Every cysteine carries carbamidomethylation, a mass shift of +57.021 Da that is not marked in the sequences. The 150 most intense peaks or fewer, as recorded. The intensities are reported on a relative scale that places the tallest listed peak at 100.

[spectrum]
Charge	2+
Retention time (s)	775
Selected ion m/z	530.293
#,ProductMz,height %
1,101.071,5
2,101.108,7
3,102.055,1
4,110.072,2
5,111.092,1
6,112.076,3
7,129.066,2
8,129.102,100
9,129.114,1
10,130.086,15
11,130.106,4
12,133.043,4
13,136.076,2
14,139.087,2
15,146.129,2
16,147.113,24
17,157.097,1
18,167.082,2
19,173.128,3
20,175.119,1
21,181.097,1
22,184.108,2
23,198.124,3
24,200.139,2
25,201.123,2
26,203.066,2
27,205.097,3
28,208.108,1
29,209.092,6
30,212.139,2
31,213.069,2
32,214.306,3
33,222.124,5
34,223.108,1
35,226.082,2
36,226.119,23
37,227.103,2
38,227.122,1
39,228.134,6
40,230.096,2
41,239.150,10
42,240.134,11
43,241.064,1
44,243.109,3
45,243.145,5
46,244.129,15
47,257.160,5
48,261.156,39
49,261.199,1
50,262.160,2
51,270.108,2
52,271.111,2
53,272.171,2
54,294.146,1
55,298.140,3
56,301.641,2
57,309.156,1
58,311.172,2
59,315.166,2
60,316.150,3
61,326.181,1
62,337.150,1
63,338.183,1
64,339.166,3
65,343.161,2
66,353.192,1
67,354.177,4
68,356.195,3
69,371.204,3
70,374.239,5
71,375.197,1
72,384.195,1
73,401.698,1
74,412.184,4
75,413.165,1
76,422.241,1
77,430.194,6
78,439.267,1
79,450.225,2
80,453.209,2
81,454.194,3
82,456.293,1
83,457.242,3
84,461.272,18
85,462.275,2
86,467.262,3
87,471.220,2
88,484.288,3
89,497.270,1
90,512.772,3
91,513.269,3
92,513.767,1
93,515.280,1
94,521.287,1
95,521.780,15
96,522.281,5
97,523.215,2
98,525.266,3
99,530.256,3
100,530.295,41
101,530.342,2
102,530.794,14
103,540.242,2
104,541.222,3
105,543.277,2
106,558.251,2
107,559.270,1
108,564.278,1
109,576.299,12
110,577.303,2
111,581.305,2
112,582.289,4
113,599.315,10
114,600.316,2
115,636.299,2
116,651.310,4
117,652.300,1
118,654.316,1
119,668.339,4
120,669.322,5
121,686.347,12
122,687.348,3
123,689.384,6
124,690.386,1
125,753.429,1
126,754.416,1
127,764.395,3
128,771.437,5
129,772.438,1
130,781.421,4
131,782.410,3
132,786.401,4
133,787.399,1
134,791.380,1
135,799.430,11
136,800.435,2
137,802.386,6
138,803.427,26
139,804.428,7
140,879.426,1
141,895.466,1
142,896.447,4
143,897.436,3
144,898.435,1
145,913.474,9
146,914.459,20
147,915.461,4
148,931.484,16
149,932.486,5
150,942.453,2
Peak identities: 129.102: y1-H2O, 530.295: precursor^2+, 261.156: y2, 803.427: y7, 147.113: y1, 914.459: y8-NH3, 461.272: y4, 931.484: y8, 244.129: y2-NH3, 130.086: y1-NH3, 521.780: precursor-NH3^2+, 530.794: precursor^2+ M+1, 686.347: b6, 576.299: y5, 799.430: b7, 240.134: b2-NH3, 239.150: b2-H2O, 599.315: b5, 913.474: b8, 804.428: y7 M+1, 101.108: a1, 228.134: internal NL, 689.384: y6, 430.194: internal NLDS, 771.437: a7, 522.281: precursor-NH3^2+ M+1, 101.071: Imm-Q, 257.160: b2, 669.322: b6-NH3, 243.145: y2-H2O, 374.239: y3, 932.486: y8 M+1, 354.177: b3-NH3, 786.401: y7-NH3, 915.461: y8-NH3 M+1, 130.106: y1-H2O M+1, 781.421: b7-H2O, 896.447: b8-NH3, 582.289: b5-NH3, 668.339: b6-H2O, 356.195: internal QNL, 243.109: internal QN, 484.288: b4, 467.262: b4-NH3, 371.204: b3, 298.140: internal LDS-H2O, 782.410: b7-NH3, 687.348: b6 M+1, 457.242: b8^2+, 316.150: internal LDS, 173.128: internal SI-CO, 800.435: b7 M+1, 200.139: internal NL-CO, 262.160: y2 M+1, 471.220: internal QNLD, 581.305: b5-H2O, 577.303: y5 M+1, 600.316: b5 M+1, 201.123: internal SI, 462.275: y4 M+1, 343.161: internal NLD, 315.166: internal SIN, 203.066: internal DS, 456.293: a4, 772.438: a7 M+1, 521.287: precursor-H2O^2+, 353.192: b3-H2O, 690.386: y6 M+1, 559.270: y5-NH3, 787.399: y7-NH3 M+1, 895.466: b8-H2O
Leading candidate: KQNLDSINK
Certainty: almost certain
Mods: none | Calculated mass: 1058.5720 Da | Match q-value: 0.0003 | Measured neutral mass: 1058.571 Da

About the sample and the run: organism=Xenopus laevis. Sample conditions: material: calvaria bone (frontoparietal); time: stage NF60 (metamorphic tadpole). The protein sample was treated with trypsin for digestion. MS2 spectra: HCD, acquired on Q Exactive HF-X.